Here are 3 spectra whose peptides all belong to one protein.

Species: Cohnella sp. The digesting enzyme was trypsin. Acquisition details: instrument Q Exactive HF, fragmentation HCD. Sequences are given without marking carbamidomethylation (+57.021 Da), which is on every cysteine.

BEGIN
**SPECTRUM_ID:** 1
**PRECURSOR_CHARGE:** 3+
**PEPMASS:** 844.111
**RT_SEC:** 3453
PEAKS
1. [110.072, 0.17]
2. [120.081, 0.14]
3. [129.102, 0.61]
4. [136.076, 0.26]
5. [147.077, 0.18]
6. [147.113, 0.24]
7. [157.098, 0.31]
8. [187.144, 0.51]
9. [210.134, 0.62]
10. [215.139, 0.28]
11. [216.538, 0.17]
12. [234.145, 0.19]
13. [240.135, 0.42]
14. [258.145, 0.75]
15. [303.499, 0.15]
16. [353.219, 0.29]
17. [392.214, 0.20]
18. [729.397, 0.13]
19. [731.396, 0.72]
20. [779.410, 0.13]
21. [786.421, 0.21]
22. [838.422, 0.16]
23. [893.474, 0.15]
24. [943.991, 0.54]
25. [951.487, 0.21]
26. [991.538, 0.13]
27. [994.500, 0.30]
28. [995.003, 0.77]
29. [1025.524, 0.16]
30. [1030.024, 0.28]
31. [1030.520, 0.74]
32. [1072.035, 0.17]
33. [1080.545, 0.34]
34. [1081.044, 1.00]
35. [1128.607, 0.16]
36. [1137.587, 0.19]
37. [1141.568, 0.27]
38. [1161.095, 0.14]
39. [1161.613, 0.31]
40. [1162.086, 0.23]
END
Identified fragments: 110.072 [immonium H] | 120.081 [immonium F] | 129.102 [a2] | 147.113 [y1] | 157.098 [b2] | 187.144 [TL-28 internal] | 215.139 [TL internal] | 234.145 [y2] | 240.135 [b3-18] | 258.145 [b3] | 353.219 [b4-18] | 392.214 [y4] | 731.396 [y7] | 838.422 [precursor-17^3] | 893.474 [y16^2] | 991.538 [y9] | 994.500 [y18^2] | 1030.024 [y19^2] | 1072.035 [y20-17^2] | 1080.545 [y20^2] | 1128.607 [y10]
Ranking: {"GVTLTASDTDISIQHFIPLESASK": "99%"}

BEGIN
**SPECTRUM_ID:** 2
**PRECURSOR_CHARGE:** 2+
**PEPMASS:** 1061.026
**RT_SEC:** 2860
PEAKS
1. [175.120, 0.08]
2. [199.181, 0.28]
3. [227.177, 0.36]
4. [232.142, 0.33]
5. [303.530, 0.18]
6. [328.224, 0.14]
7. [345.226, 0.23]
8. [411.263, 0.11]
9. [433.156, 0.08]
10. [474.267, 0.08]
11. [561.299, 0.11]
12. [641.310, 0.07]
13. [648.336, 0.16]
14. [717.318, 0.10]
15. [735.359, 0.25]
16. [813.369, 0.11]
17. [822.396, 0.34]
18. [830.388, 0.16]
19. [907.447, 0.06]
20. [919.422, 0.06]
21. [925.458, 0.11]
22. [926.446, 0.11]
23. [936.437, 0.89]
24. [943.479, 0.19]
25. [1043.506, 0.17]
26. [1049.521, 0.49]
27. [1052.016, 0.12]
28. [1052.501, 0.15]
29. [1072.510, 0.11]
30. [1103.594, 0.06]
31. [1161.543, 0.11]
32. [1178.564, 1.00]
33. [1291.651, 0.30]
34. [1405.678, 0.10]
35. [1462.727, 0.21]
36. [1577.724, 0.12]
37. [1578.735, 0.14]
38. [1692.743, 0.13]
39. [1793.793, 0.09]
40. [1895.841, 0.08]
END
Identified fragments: 175.120 [y1] | 199.181 [a2] | 227.177 [b2] | 232.142 [y2] | 328.224 [b3] | 345.226 [y3] | 411.263 [b4-18] | 433.156 [TTDD internal] | 474.267 [y4] | 561.299 [y5] | 641.310 [b6-18] | 648.336 [y6] | 735.359 [y7] | 813.369 [b8-17] | 822.396 [y8] | 830.388 [b8] | 919.422 [y9-17] | 925.458 [b9-18] | 926.446 [b9-17] | 936.437 [y9] | 943.479 [b9] | 1049.521 [y10] | 1052.016 [precursor-18^2] | 1052.501 [precursor-17^2] | 1072.510 [b10] | 1161.543 [y11-17] | 1178.564 [y11] | 1291.651 [y12] | 1405.678 [y13] | 1462.727 [y14] | 1577.724 [y15] | 1578.735 [y15 13C] | 1692.743 [y16] | 1793.793 [y17]
Ranking: {"LLTTDDGNIEINSSSSELGR": "99%"}

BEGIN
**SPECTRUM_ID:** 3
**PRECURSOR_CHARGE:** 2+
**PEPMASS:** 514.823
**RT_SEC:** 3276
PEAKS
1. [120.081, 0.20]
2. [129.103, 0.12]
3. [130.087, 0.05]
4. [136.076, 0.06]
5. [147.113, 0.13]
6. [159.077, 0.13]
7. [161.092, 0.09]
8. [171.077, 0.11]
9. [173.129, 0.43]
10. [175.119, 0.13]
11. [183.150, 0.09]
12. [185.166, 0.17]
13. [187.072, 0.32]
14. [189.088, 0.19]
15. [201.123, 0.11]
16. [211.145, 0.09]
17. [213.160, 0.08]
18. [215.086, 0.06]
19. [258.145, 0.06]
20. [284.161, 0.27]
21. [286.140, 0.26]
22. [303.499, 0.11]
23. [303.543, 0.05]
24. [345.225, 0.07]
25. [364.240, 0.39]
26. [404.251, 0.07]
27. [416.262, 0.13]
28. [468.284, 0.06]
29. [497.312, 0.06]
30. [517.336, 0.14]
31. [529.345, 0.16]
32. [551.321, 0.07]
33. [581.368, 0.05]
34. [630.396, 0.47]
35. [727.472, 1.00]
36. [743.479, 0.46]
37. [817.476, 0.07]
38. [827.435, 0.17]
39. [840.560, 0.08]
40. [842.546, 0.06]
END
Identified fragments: 129.103 [y1-18] | 130.087 [y1-17] | 147.113 [y1] | 161.092 [a2] | 171.077 [b2-18] | 189.088 [b2] | 258.145 [LSG internal] | 284.161 [b3-18] | 364.240 [y7^2] | 404.251 [y4] | 468.284 [PILSG internal] | 517.336 [y5] | 581.368 [PILSGI internal] | 727.472 [y7] | 840.560 [y8]
Ranking: {"STIPILSGIK": "99%"}

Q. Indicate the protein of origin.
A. Beta sliding clamp (dnaN, A0ABT6TRW8, Cohnella hashimotonis).

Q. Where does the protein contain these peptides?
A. STIPILSGIK (25-34), GVTLTASDTDISIQHFIPLESASK (41-64), LLTTDDGNIEINSSSSELGR (293-312).

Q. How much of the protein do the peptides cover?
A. covered=54; length=380 residues; coverage=14%